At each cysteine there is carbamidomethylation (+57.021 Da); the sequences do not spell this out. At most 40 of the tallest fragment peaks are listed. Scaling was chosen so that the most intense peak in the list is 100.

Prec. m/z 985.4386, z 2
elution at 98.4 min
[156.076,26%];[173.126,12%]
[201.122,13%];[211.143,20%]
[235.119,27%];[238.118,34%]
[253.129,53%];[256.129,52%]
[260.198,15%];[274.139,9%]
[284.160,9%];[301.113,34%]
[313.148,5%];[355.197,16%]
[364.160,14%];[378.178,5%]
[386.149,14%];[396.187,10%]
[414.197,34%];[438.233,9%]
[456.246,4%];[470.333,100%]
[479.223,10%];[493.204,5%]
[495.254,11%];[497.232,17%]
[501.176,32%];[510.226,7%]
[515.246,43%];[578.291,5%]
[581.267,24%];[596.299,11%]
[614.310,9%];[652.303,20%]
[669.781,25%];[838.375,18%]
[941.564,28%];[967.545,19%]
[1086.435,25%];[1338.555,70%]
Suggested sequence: ATTVTGTPCQDWAAQEPH
Confidence: probable, 90%
Other candidates: -
PTMs: only the fixed ones | Calculated mass: 1968.8636 Da | Precursor mass error: -0.5 ppm | Explained intensity: 47% | Backbone bonds with an ion: 8 of 17 | Taxon: Homo sapiens | Neutral mass: 1968.863 Da | Specificity: one end was not made by the enzyme
Annotated peaks:
y1 +H 156.08
y2 +P 253.13
y4 +QE 510.23
y5 +A 581.27
y6 +A 652.30
y7 +W 838.38
y11 1338.56
y11^2 669.78
b3 +ATT 274.14
y2-18 235.12
y3-18 364.16
y4-17 493.20
b3-18 256.13
b4-18 355.20
b5-18 456.25
b7-18 614.31
int(PCQ) 386.15
int(PCQD) 501.18

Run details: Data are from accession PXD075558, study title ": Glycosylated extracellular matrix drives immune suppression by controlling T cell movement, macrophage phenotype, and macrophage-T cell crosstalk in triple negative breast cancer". The specimen is from Homo sapiens. The sample was digested using trypsin. Recorded on Q Exactive.